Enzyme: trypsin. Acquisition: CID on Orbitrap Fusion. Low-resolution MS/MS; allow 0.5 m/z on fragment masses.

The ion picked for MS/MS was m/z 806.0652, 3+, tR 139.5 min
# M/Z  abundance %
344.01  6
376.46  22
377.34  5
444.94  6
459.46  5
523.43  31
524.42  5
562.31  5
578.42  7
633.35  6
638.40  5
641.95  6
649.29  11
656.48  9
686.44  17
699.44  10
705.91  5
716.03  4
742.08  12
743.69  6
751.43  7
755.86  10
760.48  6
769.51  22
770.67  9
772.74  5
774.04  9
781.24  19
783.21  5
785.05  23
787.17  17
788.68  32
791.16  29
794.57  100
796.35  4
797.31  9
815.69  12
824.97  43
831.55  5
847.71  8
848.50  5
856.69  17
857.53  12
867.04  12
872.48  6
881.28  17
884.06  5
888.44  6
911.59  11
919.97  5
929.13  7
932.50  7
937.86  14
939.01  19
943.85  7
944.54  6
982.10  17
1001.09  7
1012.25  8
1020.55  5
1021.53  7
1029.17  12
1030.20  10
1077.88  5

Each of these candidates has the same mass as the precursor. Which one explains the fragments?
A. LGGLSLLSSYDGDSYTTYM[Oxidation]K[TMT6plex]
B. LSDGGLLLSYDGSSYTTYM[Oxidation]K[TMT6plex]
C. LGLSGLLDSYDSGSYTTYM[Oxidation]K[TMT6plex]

B = LSDGGLLLSYDGSSYTTYM[Oxidation]K[TMT6plex]. In terms of matched b and y ions, the counts are 8 for A, 15 for B and 12 for C.

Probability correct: 0.99
Assigned peaks:
y(1) 376.46
y(2) 523.43
y(3) 686.44
y(5) 888.44
y(10)^2+ 699.44
y(11)^2+ 781.24
y(13)^2+ 881.28
y(14)^2+ 937.86
b(7) 656.48
b(8) 769.51
b(9) 856.69
b(7)-H2O 638.40
b(8)-H2O 751.43
b(16)^2+ or y(12)-H2O^2+ 815.69
y(1) isotope 377.34
y(2) isotope 524.42
b(8) isotope 770.67
b(9) isotope 857.53